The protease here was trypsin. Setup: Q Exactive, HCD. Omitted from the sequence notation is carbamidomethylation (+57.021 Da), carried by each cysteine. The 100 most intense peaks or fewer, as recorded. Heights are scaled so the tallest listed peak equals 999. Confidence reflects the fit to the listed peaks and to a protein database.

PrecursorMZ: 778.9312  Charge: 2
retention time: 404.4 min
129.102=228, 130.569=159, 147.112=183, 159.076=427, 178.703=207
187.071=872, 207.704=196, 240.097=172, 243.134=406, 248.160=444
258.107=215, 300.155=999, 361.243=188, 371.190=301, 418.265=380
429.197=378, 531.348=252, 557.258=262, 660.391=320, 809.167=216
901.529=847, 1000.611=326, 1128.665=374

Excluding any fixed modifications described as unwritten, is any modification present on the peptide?
No.

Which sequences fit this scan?
DALEQVIQELGITK
Est. probability: 0.99

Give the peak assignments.
147.112	y_1
248.160	y_2
361.243	y_3
418.265	y_4
531.348	y_5
660.391	y_6
901.529	y_8
1000.611	y_9
1128.665	y_10
187.071	b_2
300.155	b_3
429.197	b_4
557.258	b_5
129.102	y_1-H2O
159.076	a_2
240.097	internal EQ-H2O
243.134	internal LE
258.107	internal EQ
371.190	internal LEQ